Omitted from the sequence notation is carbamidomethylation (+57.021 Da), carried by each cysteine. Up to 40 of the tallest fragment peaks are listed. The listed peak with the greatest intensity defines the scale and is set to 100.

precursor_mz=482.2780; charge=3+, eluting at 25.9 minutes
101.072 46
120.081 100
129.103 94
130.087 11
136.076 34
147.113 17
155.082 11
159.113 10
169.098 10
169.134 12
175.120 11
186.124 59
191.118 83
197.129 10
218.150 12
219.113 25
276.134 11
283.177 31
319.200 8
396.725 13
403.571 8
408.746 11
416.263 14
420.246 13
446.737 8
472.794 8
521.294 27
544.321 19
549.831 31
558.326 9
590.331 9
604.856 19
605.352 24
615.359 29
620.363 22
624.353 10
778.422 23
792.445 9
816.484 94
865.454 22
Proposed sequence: AFQPGKPVVTTTAK, secure, 99%
Chemical formula: C66H109N17O19 | Calculated mass: 1443.8086 Da | Precursor neutral mass: 1443.812 Da
Peak assignments: immonium Q (101.072) | immonium F (120.081) | y1-H2O (129.103) | y1-NH3 (130.087) | y1 (147.113) | internal PG (155.082) | internal PV-CO (169.134) | internal GK (186.124) | a2 (191.118) | internal PV (197.129) | y2 (218.150) | b2 (219.113) | internal FQ (276.134) | internal PGK (283.177) | y3 (319.200) | y8^2+ (408.746) | y4 (420.246) | y9^2+ (472.794) | y5 (521.294) | y11^2+ (549.831) | y12-H2O^2+ (604.856) | y12-NH3^2+ (605.352) | y6 (620.363) | y8 (816.484)

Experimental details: The biological material was derived from Burkholderia sp. H5.7(2011). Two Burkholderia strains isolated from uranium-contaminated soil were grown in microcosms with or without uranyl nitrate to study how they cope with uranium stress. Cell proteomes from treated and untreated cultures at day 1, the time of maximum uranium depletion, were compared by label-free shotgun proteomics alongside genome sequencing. The sample: strain: SRS-46; genome: SAMN08567954; material: cells; treatment: uranyl nitrate; dose: 1000 µM uranium; time: 1 day; medium: 4 M medium with 0.04% yeast extract. The peptides result from digestion with trypsin. Spectrometer: Q Exactive.